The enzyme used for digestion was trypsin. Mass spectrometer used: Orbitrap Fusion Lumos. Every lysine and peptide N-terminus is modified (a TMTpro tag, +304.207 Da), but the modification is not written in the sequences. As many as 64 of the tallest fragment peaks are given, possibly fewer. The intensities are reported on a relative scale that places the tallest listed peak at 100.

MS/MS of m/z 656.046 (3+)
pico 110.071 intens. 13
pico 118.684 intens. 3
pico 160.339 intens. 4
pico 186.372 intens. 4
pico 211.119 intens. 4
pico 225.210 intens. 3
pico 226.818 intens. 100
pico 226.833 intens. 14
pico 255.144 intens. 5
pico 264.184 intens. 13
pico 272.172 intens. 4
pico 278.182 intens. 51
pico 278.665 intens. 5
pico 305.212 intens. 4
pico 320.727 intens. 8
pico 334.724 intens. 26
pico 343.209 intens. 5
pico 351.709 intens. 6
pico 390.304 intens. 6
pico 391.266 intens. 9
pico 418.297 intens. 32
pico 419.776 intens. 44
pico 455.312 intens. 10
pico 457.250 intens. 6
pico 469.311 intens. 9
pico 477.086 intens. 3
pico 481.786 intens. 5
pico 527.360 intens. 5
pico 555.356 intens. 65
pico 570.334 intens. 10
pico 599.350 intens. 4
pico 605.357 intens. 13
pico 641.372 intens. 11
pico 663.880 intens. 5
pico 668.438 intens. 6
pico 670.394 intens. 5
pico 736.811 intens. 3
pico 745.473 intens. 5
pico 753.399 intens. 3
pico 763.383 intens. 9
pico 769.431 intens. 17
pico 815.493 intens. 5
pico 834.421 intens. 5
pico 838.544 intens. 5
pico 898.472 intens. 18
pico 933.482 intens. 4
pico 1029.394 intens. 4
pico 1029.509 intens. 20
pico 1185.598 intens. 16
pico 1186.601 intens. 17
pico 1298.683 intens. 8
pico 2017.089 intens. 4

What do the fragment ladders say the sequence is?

With a charge of 3+, the precursor at m/z 656.046 amounts to 1965.116 Da as a neutral molecule.

For the y series, read from the C-terminus and start from water plus a proton (19.018):
y2 272.172: +253.154 = a mass that would fit P + R
y3 343.209: +71.037 = A
y4 457.250: +114.041 = N
y5 570.334: +113.084 = L/I
y6 641.372: +71.038 = A
y7 769.431: +128.059 = Q
y8 898.472: +129.041 = E
y9 1029.509: +131.037 = M
y? 1185.598: +156.089 = a mass that would fit R, or G + V
y? 1298.683: +113.085 = L/I
Beyond the last y ion, up to the whole peptide (MH+): 667.44 = an unassigned stretch

With a proton (1.007) as the starting point, the b ladder from the N-terminus reads:
b1 418.297: +417.290 = L/I with the terminal +304.21
b2 555.356: +137.059 = H
b3 668.438: +113.082 = L/I
b5 838.544: +170.106 = a mass that would fit A + V, or G + L/I

From b 838.544, y 1185.598 and the neutral mass: 57.01 = G
From b 838.544, y 1029.509 and the neutral mass: 99.08 = V

That gives LHLLGVMEQALNA[253.154 Da]; these steps do not settle the rest. I and L are not distinguished.

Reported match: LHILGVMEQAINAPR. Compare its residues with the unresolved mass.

The gap of 253.154 is PR, calculated 253.154.
Whole peptide: calculated 1965.115 Da, measured 1965.116.

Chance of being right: 0.99
Matched peaks:
110.07  Imm-H
255.14  y2-NH3
272.17  y2
278.18  b2 2+
305.21  tag ion
334.72  b3 2+
343.21  y3
390.30  a1
391.27  b4 2+
418.30  b1
419.78  b5 2+
457.25  y4
469.31  b6 2+
527.36  a2
555.36  b2
570.33  y5
599.35  b8 2+
641.37  y6
668.44  b3
769.43  y7
838.54  b5
898.47  y8
1029.51  y9
1185.60  y11
1186.60  y11 isotope
1298.68  y12